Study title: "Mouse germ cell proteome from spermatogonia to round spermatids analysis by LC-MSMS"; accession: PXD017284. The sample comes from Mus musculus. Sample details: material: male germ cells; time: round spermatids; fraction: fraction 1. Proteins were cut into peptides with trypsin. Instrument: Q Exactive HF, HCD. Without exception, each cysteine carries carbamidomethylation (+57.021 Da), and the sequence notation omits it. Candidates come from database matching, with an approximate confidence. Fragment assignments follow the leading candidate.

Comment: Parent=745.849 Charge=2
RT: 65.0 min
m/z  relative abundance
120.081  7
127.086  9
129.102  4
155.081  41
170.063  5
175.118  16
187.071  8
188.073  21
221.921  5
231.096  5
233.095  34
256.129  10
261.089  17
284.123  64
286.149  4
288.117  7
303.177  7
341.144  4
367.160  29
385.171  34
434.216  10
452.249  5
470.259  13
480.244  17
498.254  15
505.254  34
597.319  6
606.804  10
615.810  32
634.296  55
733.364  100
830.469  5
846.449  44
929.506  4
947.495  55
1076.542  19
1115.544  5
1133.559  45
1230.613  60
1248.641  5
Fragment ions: y1 +R (175.118); y2 +Q (303.177); y3 +M (434.216); y4 +A (505.254); y5 +E (634.296); y6 +V (733.364); y7 +I (846.449); y8 +T (947.495); y9 +E (1076.542); y10 +G (1133.559); y11 +P (1230.613); y11^2 (615.810); b2 +ME (261.089); y2-NH3 (286.149); y10-H2O (1115.544); y11-H2O^2 (606.804); a2 (233.095); internal PG-CO (127.086); internal PG (155.081); internal GE (187.071); internal ET (231.096); internal EPG (284.123); internal GET (288.117); internal PGET (385.171); internal PGETI (498.254); internal PGETIV (597.319)
Candidate: MEPGETIVEAMQR, 0.99
Modified residues: none
Theoretical neutral mass: 1489.6905 Da
Measured neutral mass: 1489.683 Da
Order not fixed by the main ion series: M1-E2